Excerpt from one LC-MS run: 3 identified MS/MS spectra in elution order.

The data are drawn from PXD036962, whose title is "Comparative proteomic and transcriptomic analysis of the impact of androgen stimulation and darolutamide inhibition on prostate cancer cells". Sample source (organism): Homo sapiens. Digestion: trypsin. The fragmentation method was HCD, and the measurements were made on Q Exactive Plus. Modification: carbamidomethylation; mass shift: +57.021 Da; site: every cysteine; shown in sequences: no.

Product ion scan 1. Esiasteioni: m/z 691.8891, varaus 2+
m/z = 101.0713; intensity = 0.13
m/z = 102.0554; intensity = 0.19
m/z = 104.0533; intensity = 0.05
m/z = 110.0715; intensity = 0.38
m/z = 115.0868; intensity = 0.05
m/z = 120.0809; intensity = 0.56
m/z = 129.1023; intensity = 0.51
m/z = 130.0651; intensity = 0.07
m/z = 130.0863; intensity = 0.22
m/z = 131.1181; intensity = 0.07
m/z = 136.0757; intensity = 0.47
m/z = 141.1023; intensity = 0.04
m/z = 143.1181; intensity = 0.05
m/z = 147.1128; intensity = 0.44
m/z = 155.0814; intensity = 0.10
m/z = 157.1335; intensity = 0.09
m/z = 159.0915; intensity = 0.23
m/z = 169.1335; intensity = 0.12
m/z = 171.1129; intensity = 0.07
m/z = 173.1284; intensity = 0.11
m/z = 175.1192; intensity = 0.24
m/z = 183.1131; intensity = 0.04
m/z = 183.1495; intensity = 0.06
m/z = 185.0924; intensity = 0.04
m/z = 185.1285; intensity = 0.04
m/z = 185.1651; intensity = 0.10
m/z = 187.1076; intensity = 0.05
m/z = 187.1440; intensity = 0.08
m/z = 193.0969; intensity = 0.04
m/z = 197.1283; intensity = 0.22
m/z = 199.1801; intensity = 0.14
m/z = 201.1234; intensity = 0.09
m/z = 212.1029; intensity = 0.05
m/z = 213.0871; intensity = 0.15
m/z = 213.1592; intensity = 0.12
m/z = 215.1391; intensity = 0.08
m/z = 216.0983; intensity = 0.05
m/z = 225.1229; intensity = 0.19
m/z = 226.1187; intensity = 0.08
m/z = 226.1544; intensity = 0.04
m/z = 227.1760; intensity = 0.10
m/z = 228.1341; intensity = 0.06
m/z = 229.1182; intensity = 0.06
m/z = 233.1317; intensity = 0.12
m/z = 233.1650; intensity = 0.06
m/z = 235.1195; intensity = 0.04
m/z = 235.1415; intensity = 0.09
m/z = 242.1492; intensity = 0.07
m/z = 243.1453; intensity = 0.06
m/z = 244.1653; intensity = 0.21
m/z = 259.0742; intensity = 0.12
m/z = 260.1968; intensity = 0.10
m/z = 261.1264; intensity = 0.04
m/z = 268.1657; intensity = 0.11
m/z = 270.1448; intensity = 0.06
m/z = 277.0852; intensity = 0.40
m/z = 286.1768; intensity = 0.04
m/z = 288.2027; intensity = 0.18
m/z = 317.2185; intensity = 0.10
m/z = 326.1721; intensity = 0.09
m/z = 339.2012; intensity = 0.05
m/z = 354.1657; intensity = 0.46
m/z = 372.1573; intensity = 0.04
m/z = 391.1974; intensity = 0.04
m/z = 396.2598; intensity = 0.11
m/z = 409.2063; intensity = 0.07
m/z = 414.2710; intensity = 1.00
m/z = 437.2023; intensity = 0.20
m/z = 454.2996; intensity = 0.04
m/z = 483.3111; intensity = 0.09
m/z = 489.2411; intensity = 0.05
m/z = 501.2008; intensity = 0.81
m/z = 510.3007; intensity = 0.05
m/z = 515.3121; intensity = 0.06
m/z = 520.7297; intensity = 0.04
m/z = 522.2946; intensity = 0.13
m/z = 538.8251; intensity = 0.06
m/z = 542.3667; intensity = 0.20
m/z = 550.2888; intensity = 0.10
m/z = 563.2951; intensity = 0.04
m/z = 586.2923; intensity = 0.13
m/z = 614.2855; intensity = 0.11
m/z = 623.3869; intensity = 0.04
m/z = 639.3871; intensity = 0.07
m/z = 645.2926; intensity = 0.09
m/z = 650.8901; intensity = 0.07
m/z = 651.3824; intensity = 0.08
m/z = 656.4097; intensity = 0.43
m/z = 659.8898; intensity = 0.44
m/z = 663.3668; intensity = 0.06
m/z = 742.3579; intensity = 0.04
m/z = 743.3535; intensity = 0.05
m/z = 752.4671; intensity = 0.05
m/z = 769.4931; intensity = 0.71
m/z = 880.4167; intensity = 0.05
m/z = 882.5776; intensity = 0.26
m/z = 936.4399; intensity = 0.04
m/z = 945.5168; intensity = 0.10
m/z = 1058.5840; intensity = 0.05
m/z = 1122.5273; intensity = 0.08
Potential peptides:
  [Gln->pyro-Glu]-QLEM[Oxidation]ILNKPGLK: 0.99
Calculated monoisotopic mass: 1381.7639 Da
Precursor error: -0.2 ppm
Bond coverage: 10 of 11
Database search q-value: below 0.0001
Annotation:
  101.0713 imm(Q)
  102.0554 imm(E)
  104.0533 imm(M)
  129.1023 y1-H2O
  130.0863 y1-NH3
  147.1128 y1
  197.1283 a2
  225.1229 b2
  260.1968 y2
  268.1657 int. PGL
  317.2185 y3
  326.1721 a3
  354.1657 b3
  396.2598 y4-H2O
  414.2710 y4
  437.2023 b4-CH4SO
  483.3111 y9-CH4SO²⁺
  501.2008 b4
  515.3121 y9²⁺
  542.3667 y5
  550.2888 b5-CH4SO
  586.2923 a5
  614.2855 b5
  639.3871 y6-NH3
  656.4097 y6
  659.8898 precursor-CH4SO²⁺
  663.3668 b6-CH4SO
  752.4671 y7-NH3
  769.4931 y7
  882.5776 y8

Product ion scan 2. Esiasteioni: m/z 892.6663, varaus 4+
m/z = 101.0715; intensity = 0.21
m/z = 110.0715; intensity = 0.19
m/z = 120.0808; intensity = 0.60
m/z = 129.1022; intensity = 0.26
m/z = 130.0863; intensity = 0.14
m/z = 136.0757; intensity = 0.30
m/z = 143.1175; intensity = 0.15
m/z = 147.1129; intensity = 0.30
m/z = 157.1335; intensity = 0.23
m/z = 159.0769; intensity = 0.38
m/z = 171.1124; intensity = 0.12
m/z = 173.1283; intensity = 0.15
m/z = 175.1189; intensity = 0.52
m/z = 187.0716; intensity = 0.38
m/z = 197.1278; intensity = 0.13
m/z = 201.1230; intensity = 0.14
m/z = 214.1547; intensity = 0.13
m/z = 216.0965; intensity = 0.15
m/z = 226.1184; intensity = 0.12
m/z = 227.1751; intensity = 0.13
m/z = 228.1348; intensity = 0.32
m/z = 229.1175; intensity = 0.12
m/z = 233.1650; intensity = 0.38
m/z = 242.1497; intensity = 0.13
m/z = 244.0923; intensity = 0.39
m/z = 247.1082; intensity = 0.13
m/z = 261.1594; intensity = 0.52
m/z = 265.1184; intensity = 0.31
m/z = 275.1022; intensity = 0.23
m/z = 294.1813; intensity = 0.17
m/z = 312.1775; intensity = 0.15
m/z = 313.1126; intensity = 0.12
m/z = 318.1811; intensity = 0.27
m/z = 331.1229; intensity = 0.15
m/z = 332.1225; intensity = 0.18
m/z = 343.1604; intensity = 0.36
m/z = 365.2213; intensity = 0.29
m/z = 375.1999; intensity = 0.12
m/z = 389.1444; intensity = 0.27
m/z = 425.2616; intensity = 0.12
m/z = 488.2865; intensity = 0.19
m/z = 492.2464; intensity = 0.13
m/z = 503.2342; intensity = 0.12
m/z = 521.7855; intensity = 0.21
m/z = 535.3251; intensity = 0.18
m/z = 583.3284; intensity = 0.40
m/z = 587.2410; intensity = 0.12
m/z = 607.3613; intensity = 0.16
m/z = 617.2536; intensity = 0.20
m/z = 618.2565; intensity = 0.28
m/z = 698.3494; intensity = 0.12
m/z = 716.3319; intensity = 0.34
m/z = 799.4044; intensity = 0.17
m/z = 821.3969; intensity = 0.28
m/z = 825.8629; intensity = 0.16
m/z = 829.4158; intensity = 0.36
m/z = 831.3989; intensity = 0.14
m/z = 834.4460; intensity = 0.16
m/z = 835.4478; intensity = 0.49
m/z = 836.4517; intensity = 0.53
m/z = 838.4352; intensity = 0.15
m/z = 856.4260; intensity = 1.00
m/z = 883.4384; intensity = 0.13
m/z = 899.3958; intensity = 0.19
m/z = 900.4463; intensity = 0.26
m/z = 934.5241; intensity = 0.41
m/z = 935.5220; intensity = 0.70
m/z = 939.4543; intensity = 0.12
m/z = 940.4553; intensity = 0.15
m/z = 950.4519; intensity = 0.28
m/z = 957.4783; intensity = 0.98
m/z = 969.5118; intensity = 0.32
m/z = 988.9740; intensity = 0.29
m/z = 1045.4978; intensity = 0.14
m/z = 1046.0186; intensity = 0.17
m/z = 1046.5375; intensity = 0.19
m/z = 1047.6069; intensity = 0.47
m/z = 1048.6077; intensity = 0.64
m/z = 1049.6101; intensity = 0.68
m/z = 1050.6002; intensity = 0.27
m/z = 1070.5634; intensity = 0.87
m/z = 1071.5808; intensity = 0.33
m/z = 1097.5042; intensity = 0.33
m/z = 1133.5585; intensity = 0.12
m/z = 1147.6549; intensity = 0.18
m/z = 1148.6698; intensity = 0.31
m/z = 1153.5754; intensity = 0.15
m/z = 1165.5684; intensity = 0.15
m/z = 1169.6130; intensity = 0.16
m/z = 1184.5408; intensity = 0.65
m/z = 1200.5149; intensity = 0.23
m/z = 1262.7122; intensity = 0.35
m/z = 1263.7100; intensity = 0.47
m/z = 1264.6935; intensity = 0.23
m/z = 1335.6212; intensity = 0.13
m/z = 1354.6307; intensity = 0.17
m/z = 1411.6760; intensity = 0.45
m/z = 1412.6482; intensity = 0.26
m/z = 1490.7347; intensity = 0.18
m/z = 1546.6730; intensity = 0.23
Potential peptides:
  TYSHLNIAGLVGSIDNDFCGTDM[Oxidation]TIGTDSALHR: 0.99
Calculated monoisotopic mass: 3566.6406 Da
Precursor error: -1.3 ppm
Bond coverage: 16 of 32
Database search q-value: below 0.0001
Annotation:
  110.0715 imm(H)
  120.0808 imm(F)
  136.0757 imm(Y)
  175.1189 y1
  242.1497 int. IAG
  247.1082 b2-H2O
  265.1184 b2
  312.1775 y2
  343.1604 int. IDN
  425.2616 y3
  583.3284 y5
  698.3494 y6
  716.3319 b6
  799.4044 y7
  825.8629 y15²⁺
  829.4158 b7
  856.4260 y8
  883.4384 b8-NH3
  899.3958 y16²⁺
  900.4463 b8
  940.4553 b9-NH3
  957.4783 b9
  969.5118 y9
  1070.5634 b10

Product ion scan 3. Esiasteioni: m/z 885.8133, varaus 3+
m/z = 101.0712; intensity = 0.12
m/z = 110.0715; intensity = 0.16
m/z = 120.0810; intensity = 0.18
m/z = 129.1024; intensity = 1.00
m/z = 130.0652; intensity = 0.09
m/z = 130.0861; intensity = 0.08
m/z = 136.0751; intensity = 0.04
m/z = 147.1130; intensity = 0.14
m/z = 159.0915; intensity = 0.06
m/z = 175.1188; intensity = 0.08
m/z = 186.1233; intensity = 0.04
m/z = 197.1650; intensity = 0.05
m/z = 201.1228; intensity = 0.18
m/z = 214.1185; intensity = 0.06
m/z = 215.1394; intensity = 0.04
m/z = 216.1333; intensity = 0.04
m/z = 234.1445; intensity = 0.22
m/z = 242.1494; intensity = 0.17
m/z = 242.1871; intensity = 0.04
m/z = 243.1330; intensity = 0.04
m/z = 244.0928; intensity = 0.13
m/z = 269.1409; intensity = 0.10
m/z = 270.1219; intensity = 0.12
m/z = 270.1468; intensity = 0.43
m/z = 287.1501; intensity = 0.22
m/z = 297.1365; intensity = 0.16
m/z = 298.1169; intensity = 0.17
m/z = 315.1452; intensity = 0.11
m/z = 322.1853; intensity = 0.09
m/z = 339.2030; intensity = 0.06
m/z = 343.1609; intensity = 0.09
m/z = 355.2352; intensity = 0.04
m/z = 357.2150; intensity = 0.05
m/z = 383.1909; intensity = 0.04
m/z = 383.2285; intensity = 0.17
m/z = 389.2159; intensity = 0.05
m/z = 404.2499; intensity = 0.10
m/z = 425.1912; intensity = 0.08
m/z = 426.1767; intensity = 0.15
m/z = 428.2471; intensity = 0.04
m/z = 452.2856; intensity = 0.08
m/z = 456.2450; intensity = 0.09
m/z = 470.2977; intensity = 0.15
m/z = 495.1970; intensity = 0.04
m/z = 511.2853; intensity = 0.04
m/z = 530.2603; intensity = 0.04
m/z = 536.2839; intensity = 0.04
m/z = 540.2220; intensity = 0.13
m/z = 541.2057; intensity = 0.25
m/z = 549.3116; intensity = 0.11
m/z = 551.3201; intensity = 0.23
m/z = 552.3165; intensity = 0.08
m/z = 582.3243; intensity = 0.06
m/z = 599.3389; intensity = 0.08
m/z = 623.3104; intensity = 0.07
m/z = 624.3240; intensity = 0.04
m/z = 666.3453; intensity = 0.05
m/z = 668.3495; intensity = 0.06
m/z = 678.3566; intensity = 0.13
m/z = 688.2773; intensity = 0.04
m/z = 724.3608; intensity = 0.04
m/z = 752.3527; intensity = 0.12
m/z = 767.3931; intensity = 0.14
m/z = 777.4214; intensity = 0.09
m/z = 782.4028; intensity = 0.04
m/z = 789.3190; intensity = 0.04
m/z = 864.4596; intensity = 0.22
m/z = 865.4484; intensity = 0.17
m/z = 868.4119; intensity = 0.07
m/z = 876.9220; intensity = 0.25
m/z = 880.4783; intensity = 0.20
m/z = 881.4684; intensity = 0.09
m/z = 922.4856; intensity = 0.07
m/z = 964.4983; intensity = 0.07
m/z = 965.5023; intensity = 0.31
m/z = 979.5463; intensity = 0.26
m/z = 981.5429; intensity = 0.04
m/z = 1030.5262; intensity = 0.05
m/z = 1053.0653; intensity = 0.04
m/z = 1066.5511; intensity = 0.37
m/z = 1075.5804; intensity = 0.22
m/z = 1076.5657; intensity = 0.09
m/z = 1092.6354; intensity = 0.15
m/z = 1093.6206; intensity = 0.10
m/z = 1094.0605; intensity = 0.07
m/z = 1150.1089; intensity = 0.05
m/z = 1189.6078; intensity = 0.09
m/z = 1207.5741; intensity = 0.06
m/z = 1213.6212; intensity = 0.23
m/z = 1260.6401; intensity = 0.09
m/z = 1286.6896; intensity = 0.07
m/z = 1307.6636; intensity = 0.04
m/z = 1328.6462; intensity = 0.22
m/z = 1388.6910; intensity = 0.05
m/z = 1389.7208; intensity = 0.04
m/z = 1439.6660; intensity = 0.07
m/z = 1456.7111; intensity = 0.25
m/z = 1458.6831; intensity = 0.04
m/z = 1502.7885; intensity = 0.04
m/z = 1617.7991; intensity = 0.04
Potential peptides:
  DLKLENVLLDSEGHIVLTDFGLSK: 0.99
Calculated monoisotopic mass: 2654.4167 Da
Precursor error: +0.5 ppm
Bond coverage: 15 of 23
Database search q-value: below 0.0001
Annotation:
  110.0715 imm(H)
  120.0810 imm(F)
  129.1024 y1-H2O
  130.0861 y1-NH3
  147.1130 y1
  201.1228 a2
  216.1333 y2-H2O
  234.1445 y2
  339.2030 b3-H2O
  343.1609 int. ENV
  357.2150 b3
  404.2499 y4
  452.2856 b4-H2O
  456.2450 int. LENV
  470.2977 b4
  551.3201 y5
  599.3389 b5
  666.3453 y6
  767.3931 y7
  782.4028 b14²⁺
  880.4783 y8
  922.4856 y17²⁺
  979.5463 y9
  1053.0653 b19²⁺
  1092.6354 y10
  1150.1089 y21²⁺
  1502.7885 y14
  1617.7991 y15
Likely also present: QWQDFTTSVENLFR (2+, m/z 885.92): y1 175.1188, b2 315.1452, y2 322.1853, y4 549.3116, y5 678.3566, y6 777.4214, y7 864.4596, y8 965.5023, y9 1066.5511, y10 1213.6212, y11 1328.6462, y12 1456.7111